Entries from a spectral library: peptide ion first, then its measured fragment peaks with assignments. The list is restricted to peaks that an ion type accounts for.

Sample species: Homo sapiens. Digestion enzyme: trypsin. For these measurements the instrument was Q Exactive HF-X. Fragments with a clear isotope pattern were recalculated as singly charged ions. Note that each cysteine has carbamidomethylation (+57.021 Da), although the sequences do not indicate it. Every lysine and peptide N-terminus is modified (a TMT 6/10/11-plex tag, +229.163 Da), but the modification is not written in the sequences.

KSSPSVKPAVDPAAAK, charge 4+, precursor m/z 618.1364
2023.215; 2% (b14) / 1952.178; 6% (b13)
1881.142; 3% (b12) / 1784.089; 100% (b11)
1709.035; 2% (y13) / 1669.062; 10% (b10)
1641.066; 7% (a10) / 1569.993; 17% (b9)
1541.999; 7% (a9) / 1401.903; 21% (b7)
1373.908; 3% (a7) / 1068.624; 4% (y9)
1044.646; 4% (b6) / 1016.650; 4% (a6)
945.577; 4% (b5) / 801.466; 4% (y6)
761.491; 8% (b3) / 733.496; 6% (a3)
686.440; 40% (y5) / 674.458; 2% (b2)
589.389; 6% (y4) / 559.432; 2% (a1)
518.350; 11% (y3) / 447.312; 12% (y2)
383.192; 3% (int PAVD) / 376.275; 12% (y1)
294.217; 2% (b1²⁺) / 230.170; 19% (whole tag)
169.097; 4% (int PA) / 141.102; 2% (int PA-CO)
Assignment confidence: near certain

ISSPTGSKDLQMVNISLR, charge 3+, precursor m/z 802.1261
2404.365; 100% (precursor) / 2062.115; 14% (y17)
1975.085; 5% (y16) / 1917.052; 7% (b14)
1888.056; 12% (y15) / 1803.015; 4% (b13)
1703.942; 7% (b12) / 1689.955; 2% (y13)
1572.904; 10% (b11) / 1544.898; 3% (a11)
1444.845; 3% (b10) / 1331.758; 17% (b9)
1216.729; 2% (b8) / 1188.641; 3% (y10)
1073.614; 11% (y9) / 960.530; 3% (y8)
832.472; 3% (y7) / 701.432; 2% (y6)
602.363; 3% (y5) / 517.318; 6% (b3)
489.324; 2% (a3) / 430.287; 6% (b2)
375.235; 2% (y3) / 343.254; 16% (b1)
315.259; 12% (a1) / 230.170; 47% (whole tag)
175.119; 19% (y1) / 158.092; 3% (y1-NH3)
104.053; 2% (imm(M)) / 101.071; 4% (imm(Q))
Assignment confidence: near certain

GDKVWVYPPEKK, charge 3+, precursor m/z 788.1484
2362.433; 86% (precursor) / 1961.220; 4% (y10)
1318.814; 2% (y7) / 1306.758; 37% (b7)
1278.762; 12% (a7) / 1219.748; 18% (y6)
1143.694; 52% (b6) / 1115.699; 15% (a6)
1056.682; 100% (y5) / 1044.625; 53% (b5)
1016.631; 20% (a5) / 959.631; 23% (y4)
858.547; 17% (b4) / 830.550; 8% (a4)
759.477; 7% (b3) / 733.535; 8% (y2)
402.219; 8% (b2) / 376.276; 16% (y1)
230.170; 54% (whole tag) / 227.102; 4% (int PE)
209.092; 2% (int PE-H2O) / 199.107; 3% (int PE-CO)
159.091; 2% (imm(W)) / 136.076; 15% (imm(Y))
102.055; 5% (imm(E))
Assignment confidence: near certain

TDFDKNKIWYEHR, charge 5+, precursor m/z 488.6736
1836.062; 8% (b9) / 1808.066; 6% (a9)
1732.005; 3% (y9) / 1649.983; 26% (b8)
1632.957; 2% (b8-NH3) / 1621.987; 37% (a8)
1536.898; 100% (b7) / 1518.880; 5% (b7-H2O)
1508.903; 75% (a7) / 1374.746; 2% (y8)
1260.704; 2% (y7) / 1179.640; 10% (b6)
1151.645; 3% (a6) / 1065.598; 38% (b5)
1047.590; 2% (b5-H2O) / 1037.602; 3% (a5)
903.447; 3% (y6) / 829.566; 10% (int KNK)
790.363; 29% (y5) / 773.336; 8% (y5-NH3)
708.340; 9% (b4) / 604.284; 31% (y4)
593.313; 15% (b3) / 587.335; 2% (int DKN)
587.254; 2% (y4-NH3) / 575.303; 2% (b3-H2O)
565.318; 2% (a3) / 473.290; 3% (int DK)
472.309; 6% (int KN) / 446.245; 39% (b2)
441.220; 12% (y3) / 423.210; 3% (y3-H2O)
331.218; 4% (b1) / 312.178; 31% (y2)
295.151; 6% (y2-NH3) / 294.167; 2% (y2-H2O)
267.109; 3% (int EH) / 249.098; 4% (int EH-H2O)
230.170; 88% (whole tag) / 175.119; 24% (y1)
159.092; 34% (imm(W)) / 158.092; 4% (y1-NH3)
156.593; 1% (y2²⁺) / 136.076; 13% (imm(Y))
120.081; 29% (imm(F)) / 110.071; 14% (imm(H))
102.055; 2% (imm(E))
Assignment confidence: near certain